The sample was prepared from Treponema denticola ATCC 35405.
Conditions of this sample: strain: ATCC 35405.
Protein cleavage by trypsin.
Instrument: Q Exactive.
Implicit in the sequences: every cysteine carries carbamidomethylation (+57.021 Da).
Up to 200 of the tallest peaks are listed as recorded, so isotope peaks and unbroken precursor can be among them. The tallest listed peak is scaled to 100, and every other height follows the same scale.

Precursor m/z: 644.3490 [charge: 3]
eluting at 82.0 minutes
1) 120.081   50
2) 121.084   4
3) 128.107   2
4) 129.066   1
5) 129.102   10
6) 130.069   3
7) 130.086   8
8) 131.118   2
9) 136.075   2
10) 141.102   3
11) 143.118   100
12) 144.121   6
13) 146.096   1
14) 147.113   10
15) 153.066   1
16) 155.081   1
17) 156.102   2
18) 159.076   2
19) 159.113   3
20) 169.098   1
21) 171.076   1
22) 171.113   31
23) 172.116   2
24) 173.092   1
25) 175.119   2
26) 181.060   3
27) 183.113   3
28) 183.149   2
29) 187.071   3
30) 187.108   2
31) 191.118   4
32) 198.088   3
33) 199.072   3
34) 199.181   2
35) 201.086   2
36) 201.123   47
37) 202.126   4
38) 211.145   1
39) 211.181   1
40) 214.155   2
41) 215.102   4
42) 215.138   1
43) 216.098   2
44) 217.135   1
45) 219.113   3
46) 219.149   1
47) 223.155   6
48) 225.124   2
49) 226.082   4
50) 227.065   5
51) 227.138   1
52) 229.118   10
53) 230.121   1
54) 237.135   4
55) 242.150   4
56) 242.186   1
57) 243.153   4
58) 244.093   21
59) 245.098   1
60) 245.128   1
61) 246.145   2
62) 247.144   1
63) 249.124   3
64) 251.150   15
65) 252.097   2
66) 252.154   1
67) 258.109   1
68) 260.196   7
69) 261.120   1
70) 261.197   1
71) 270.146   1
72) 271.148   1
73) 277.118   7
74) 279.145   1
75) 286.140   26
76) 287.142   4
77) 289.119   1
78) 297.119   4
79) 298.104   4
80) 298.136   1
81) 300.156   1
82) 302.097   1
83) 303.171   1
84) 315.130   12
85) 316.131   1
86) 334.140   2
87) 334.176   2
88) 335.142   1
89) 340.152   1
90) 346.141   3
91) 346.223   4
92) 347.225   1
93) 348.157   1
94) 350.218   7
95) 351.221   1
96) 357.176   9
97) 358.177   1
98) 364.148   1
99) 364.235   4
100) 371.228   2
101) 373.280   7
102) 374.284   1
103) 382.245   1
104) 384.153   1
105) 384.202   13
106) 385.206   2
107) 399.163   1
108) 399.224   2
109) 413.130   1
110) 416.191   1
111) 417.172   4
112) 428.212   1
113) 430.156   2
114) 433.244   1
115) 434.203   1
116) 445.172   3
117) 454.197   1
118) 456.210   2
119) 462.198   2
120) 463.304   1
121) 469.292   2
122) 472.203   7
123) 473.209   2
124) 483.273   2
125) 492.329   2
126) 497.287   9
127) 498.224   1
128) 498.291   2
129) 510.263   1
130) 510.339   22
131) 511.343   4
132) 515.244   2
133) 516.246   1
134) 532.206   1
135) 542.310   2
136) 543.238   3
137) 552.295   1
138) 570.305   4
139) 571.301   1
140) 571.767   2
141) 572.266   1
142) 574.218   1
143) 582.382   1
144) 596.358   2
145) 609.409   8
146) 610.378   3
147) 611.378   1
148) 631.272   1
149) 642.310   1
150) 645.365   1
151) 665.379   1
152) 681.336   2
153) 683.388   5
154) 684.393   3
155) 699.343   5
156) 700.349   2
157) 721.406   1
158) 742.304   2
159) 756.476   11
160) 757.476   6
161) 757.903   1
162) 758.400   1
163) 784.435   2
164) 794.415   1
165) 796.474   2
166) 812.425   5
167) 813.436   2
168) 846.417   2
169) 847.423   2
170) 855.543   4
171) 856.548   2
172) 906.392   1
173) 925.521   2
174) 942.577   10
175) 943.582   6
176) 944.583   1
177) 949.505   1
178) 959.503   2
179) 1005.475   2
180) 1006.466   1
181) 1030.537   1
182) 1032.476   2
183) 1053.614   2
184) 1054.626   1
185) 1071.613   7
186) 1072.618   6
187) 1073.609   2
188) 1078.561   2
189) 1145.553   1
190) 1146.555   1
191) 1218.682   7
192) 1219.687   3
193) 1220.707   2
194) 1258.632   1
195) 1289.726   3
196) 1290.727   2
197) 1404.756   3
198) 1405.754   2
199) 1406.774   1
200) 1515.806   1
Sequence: AVDIQDAFESVFVHLLK, near certain
Molecular formula: C90H139N21O26
Calculated mass: 1930.0200 Da
Precursor mass error: +2.7 ppm
Cleavages seen: 15 of 16
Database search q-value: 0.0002
Precursor neutral mass: 1930.025 Da
Peak identities: 120.081 [Imm-F] | 121.084 [Imm-F M+1] | 129.102 [y1-H2O] | 130.086 [y1-NH3] | 143.118 [a2] | 144.121 [a2 M+1] | 147.113 [y1] | 159.076 [internal DA-CO] | 159.113 [internal SV-CO] | 169.098 [internal SV-H2O] | 171.113 [b2] | 172.116 [b2 M+1] | 187.071 [internal DA] | 187.108 [internal SV] | 191.118 [internal AF-CO] | 201.123 [internal DI-CO] | 202.126 [internal DI-CO M+1] | 214.155 [internal IQ-CO] | 215.102 [internal VD] | 216.098 [internal QD-CO] | 219.113 [internal AF] | 219.149 [internal VF-CO] | 223.155 [internal HL-CO] | 229.118 [internal DI] | 230.121 [internal DI M+1] | 237.135 [internal VH] | 242.150 [internal IQ] | 242.186 [y2-H2O] | 244.093 [internal QD] | 245.098 [internal QD M+1] | 247.144 [internal VF] | 249.124 [internal FE-CO] | 251.150 [internal HL] | 252.154 [internal HL M+1] | 260.196 [y2] | 261.197 [y2 M+1] | 277.118 [internal FE] | 286.140 [b3] | 287.142 [b3 M+1] | 315.130 [internal QDA] | 316.131 [internal QDA M+1] | 334.140 [internal DAF] | 334.176 [internal SVF] | 335.142 [internal DAF M+1] | 346.141 [internal FES-H2O] | 348.157 [internal AFE] | 350.218 [internal VHL] | 351.221 [internal VHL M+1] | 357.176 [internal DIQ] | 358.177 [internal DIQ M+1] | 364.148 [internal FES] | 364.235 [internal HLL] | 371.228 [a4] | 373.280 [y3] | 374.284 [y3 M+1] | 384.202 [internal FVH] | 385.206 [internal FVH M+1] | 399.224 [b4] | 428.212 [internal IQDA] | 433.244 [internal SVFV] | 462.198 [internal QDAF] | 463.304 [internal VHLL] | 472.203 [internal DIQD] | 473.209 [internal DIQD M+1] | 483.273 [internal VFVH] | 492.329 [y4-H2O] | 497.287 [internal FVHL] | 498.291 [internal FVHL M+1] | 510.339 [y4] | 511.343 [y4 M+1] | 609.409 [y5] | 642.310 [b6] | 756.476 [y6] | 757.476 [y6 M+1] | 757.903 [y13-H2O²⁺] | 758.400 [y13-H2O²⁺ M+1] | 855.543 [y7] | 856.548 [y7 M+1] | 942.577 [y8] | 943.582 [y8 M+1] | 944.583 [y8 M+2] | 1053.614 [y9-H2O] | 1054.626 [y9-H2O M+1] | 1071.613 [y9] | 1072.618 [y9 M+1] | 1218.682 [y10] | 1219.687 [y10 M+1] | 1289.726 [y11] | 1290.727 [y11 M+1] | 1404.756 [y12] | 1405.754 [y12 M+1]